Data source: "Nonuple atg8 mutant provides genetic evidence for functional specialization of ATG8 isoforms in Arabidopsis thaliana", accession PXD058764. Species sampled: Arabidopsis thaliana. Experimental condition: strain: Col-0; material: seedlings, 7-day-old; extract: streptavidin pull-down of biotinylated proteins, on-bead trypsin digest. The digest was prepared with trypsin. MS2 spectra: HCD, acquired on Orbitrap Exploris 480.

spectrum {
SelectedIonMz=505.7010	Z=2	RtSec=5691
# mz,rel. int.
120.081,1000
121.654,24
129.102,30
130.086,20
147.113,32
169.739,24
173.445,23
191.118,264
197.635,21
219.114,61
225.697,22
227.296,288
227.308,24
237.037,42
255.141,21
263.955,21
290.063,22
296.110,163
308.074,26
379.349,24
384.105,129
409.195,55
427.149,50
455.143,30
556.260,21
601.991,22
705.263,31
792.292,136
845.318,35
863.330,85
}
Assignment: FASC[Methylthio]FIC[Methylthio]K, 0.99
Mods: methylthio (MMTS) blocking on C4 and methylthio (MMTS) blocking on C7; Molecular formula: C44H67N9O10S4; Precursor mass error: -1.9 ppm; Bonds covered: 7 of 7; Precursor neutral mass: 1009.387 Da
Interpreted peaks: imm. F at 120.081, y1-H2O at 129.102, y1-NH3 at 130.086, y1 at 147.113, a2 at 191.118, b2 at 219.114, SC[Methylthio] internal at 237.037, ASC[Methylthio]-H2O internal at 290.063, y2 at 296.110, ASC[Methylthio] internal at 308.074, SC[Methylthio]F internal at 384.105, y3 at 409.195, a4 at 427.149, b4 at 455.143, y4 at 556.260, y5 at 705.263, y6 at 792.292, y7-H2O at 845.318, y7 at 863.330